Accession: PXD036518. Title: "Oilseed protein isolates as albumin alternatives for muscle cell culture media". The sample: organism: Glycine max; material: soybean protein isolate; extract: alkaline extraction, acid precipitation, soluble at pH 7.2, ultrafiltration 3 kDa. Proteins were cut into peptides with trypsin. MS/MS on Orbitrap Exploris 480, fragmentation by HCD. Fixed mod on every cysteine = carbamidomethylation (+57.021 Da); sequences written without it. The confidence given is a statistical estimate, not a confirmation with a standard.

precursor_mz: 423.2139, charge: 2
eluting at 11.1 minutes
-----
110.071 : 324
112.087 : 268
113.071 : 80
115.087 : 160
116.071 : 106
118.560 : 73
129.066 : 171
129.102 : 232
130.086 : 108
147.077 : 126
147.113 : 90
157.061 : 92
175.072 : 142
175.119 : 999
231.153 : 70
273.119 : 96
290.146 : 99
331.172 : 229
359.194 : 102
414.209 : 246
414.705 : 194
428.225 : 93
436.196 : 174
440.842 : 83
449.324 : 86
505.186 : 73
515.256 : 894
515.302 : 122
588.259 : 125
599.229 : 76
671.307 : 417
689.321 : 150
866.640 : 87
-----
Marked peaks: immonium R-NH3 112.087; a2 147.077; b2-H2O 157.061; b2 175.072; y1 175.119; y2-NH3 273.119; y2 290.146; b3 331.172; precursor-H2O++ 414.209; precursor-NH3++ 414.705; b4 428.225; y4 515.256; b6 671.307
Best candidate: SSRPQDR
Reliability: good
Mods: none
Molecular formula: C32H56N14O13
Precursor mass error: -2.2 ppm
Matched intensity: 61%
Bonds covered: 5 of 6
Observed mass: 844.413 Da